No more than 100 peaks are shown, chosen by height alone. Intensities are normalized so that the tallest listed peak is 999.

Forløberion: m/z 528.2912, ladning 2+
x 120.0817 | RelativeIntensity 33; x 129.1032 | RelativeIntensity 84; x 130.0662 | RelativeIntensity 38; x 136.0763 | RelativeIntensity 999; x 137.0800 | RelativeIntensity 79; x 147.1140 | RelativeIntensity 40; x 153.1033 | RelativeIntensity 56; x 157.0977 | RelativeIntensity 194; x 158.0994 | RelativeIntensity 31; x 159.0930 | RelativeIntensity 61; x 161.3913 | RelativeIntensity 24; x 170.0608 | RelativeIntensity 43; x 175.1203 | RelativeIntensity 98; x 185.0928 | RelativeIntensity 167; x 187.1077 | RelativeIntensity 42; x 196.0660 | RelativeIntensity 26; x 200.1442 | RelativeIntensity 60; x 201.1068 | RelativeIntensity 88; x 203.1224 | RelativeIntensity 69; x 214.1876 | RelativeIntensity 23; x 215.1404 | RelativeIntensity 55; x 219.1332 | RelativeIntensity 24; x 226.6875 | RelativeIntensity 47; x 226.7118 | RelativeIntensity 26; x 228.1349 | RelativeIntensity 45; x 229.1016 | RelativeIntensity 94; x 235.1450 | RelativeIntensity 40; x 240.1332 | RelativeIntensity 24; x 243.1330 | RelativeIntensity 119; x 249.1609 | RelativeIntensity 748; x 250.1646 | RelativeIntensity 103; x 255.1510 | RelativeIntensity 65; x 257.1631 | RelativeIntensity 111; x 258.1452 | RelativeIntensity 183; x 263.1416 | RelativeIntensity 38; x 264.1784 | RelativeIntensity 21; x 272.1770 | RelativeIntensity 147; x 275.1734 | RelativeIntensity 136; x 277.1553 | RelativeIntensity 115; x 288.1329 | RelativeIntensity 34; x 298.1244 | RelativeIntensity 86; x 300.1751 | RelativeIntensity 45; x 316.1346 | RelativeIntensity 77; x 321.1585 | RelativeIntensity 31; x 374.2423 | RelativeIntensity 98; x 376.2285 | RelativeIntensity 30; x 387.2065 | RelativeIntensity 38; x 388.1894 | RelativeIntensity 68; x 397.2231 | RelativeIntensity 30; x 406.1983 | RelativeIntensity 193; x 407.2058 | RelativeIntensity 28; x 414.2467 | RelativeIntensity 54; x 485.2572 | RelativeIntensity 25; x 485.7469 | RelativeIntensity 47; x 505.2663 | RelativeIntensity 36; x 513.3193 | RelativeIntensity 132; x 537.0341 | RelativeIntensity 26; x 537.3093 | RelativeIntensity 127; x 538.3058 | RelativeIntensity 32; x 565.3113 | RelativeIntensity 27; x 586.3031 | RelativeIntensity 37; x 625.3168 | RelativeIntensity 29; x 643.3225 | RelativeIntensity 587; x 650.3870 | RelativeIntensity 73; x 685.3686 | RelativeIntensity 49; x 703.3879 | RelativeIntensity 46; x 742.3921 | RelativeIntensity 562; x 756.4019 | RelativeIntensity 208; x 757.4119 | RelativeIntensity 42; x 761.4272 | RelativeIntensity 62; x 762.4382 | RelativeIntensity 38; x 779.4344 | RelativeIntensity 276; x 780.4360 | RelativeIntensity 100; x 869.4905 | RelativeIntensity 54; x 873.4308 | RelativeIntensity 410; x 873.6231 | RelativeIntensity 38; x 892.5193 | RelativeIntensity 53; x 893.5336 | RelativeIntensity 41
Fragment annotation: 129.1032 = y1-H2O+ | 136.0763 = Imm-Y | 137.0800 = Imm-Y iso1 | 147.1140 = y1+ | 249.1609 = a2+ | 250.1646 = a2+ iso1 | 257.1631 = y2-H2O+ | 258.1452 = y2-NH3+ | 275.1734 = y2+ | 277.1553 = b2+ | 374.2423 = y3+ | 376.2285 = internal IYV | 388.1894 = b3-H2O+ | 406.1983 = b3+ | 407.2058 = b3+ iso1 | 505.2663 = internal EIYV | 537.3093 = y4+ | 650.3870 = y5+ | 761.4272 = y6-H2O+ | 779.4344 = y6+ | 780.4360 = y6+ iso1 | 892.5193 = y7+
ID: YIEIYVQK, 0.99
Formula: C51H78N10O14
Intensity explained: 45%
Cleavages seen: 7 of 7
Residues whose order the peaks leave open: none

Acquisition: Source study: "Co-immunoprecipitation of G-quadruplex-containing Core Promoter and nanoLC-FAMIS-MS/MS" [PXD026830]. The sample under study is from Homo sapiens. Sample conditions: strain: HEK293T; material: nuclear extract; extract: pull-down with biotinylated G4-containing core promoter DNA; treatment: vehicle (DMSO). Proteolysis was carried out with trypsin. Instrument used: Orbitrap Exploris 480. Fragmentation used: HCD.